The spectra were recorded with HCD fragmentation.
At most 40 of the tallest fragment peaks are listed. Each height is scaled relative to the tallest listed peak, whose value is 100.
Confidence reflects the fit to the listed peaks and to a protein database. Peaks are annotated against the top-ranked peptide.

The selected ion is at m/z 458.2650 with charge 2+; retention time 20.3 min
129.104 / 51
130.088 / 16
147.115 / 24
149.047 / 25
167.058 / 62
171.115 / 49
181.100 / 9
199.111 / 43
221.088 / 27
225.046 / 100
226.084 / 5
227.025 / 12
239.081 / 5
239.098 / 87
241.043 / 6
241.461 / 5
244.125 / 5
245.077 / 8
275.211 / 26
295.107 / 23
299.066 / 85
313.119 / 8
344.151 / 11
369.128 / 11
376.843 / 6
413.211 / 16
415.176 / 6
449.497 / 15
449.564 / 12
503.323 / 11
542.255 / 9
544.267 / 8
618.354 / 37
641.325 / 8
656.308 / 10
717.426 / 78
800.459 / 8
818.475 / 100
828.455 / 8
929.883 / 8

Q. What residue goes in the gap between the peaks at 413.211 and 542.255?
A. Taking the difference yields 129.044, in agreement with glutamate (E), residue mass 129.043.

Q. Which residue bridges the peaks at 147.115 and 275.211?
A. The observed gap, 128.096, agrees with the residue mass of lysine (K), 128.095.

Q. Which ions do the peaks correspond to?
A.
  129.104 y1-H2O
  130.088 y1-NH3
  147.115 y1
  171.115 a2
  181.100 b2-H2O
  199.111 b2
  275.211 y2
  344.151 int. VDE
  413.211 b4
  503.323 y4
  542.255 b5
  618.354 y5
  641.325 b6
  717.426 y6
  800.459 y7-H2O
  818.475 y7

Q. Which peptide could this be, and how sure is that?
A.
* PTVDEVKK [0.99]

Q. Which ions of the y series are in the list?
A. y1, y2, y4, y5, y6 and y7.

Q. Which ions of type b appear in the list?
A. b2, b4, b5 and b6.